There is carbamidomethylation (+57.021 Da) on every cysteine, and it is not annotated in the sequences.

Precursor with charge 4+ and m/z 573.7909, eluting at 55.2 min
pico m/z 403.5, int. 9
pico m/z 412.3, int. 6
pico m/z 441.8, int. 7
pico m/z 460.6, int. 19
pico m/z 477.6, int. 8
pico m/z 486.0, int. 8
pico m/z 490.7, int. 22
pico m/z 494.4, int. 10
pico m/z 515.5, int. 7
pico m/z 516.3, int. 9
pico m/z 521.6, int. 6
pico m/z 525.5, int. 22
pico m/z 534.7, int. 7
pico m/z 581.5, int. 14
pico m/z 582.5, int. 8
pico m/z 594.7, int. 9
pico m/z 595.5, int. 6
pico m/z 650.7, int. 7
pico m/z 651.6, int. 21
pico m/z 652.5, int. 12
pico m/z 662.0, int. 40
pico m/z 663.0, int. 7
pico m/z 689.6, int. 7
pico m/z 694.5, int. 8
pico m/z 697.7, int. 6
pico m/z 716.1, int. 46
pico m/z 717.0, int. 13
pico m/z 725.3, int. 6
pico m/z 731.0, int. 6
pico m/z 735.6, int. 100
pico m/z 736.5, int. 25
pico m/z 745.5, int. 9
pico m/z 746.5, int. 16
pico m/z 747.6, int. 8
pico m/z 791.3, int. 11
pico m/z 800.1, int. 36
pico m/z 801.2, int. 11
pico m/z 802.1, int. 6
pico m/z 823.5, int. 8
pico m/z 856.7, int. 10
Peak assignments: 460.6 [y4], 525.5 [y9^2+], 662.0 [y11^2+ +CI], 735.6 [y12^2+ +F], 800.1 [y13^2+ +E], 856.7 [y14^2+ +L], 581.5 [b5], 694.5 [b6 +L], 823.5 [b7 +E], 412.3 [b7^2+], 486.0 [b8^2+ +F], 716.1 [b18^3+]
Candidate peptides:
1. TTHIQLEFCIETFDPNAKK (prob. 0.99)
Formula: C102H158N26O32S
Calculated mass: 2291.1256 Da
Intensity explained: 53%
Bonds covered: 7 of 18
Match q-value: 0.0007
Observed mass: 2291.134 Da
Order taken from the database: T1-Q5, C9-I10, E11-P15, N16-K18

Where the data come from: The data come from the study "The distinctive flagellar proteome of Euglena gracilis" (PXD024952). Derived from Euglena gracilis. Conditions of this sample: strain: Z1; medium: Hutner's medium; material: flagellar fraction. The protease here was trypsin. Peptides were fragmented with CID and the spectra were recorded on LTQ Orbitrap Velos. Expect fragment mass errors of up to 0.5 m/z.